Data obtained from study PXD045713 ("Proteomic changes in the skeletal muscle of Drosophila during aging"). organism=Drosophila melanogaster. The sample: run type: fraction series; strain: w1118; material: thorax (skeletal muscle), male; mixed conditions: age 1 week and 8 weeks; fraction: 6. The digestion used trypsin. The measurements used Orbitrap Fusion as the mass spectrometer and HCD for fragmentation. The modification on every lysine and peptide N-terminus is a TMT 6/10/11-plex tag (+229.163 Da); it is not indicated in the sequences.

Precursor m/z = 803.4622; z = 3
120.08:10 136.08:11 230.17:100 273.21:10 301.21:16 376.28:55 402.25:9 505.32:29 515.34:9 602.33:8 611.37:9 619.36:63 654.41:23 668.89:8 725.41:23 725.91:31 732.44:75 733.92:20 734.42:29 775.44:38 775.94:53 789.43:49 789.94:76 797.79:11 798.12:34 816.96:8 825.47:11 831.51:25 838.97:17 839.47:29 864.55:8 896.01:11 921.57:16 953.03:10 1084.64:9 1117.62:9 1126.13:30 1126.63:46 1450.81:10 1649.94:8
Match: ATIRPIGYFSNQVLNEK, probability 0.99
Modifications: only the fixed ones; Molecular formula: C104[13C]8H180N26[15N]2O30; Precursor mass error: +0.8 ppm; Bonds covered: 9 of 16; Protein's organism: Drosophila melanogaster
Peak annotations: 376.28 (y_1); 505.32 (y_2); 619.36 (y_3); 732.44 (y_4); 831.51 (y_5); 301.21 (b_1); 402.25 (b_2); 515.34 (b_3); 725.41 (b_11²⁺); 789.43 (b_12²⁺); 838.97 (b_13²⁺); 602.33 (y_3-NH3); 654.41 (b_4-NH3); 864.55 (b_6-NH3); 921.57 (b_7-NH3); 1084.64 (b_8-NH3); 273.21 (a_1); 797.79 (p-NH3³⁺); 120.08 (imm(F)); 136.08 (imm(Y)); 230.17 (whole tag); 725.91 (b_11²⁺ M+1); 789.94 (b_12²⁺ M+1); 839.47 (b_13²⁺ M+1)